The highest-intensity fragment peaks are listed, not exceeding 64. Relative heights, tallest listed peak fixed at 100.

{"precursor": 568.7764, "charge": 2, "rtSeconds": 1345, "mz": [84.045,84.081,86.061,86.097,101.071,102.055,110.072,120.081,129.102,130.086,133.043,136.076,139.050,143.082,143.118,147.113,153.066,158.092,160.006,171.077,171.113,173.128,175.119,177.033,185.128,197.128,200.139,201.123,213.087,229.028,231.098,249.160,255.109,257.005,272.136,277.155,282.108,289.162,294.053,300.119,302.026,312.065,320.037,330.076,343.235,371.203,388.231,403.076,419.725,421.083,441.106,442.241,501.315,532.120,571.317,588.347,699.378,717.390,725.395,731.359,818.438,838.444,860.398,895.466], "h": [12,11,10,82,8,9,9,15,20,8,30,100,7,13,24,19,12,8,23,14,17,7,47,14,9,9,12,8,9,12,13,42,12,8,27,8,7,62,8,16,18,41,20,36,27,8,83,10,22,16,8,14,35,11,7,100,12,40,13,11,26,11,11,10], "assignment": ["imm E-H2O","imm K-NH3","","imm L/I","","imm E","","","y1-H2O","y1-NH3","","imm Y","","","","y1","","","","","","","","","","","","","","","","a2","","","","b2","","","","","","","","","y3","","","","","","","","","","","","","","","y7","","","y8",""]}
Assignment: YLEGTDDPVK (prob. 90%)
PTMs: none
Theoretical neutral mass: 1135.5397 Da
Mass error: -1.3 ppm
Bonds covered: 4 of 9
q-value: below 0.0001
Observed mass: 1135.538 Da

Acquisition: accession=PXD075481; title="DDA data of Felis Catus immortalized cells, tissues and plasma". organism=Felis catus. Sample conditions: material: brain tissue; health: healthy. The proteins underwent trypsin digestion. Instrument: Q Exactive HF (fragmentation by HCD).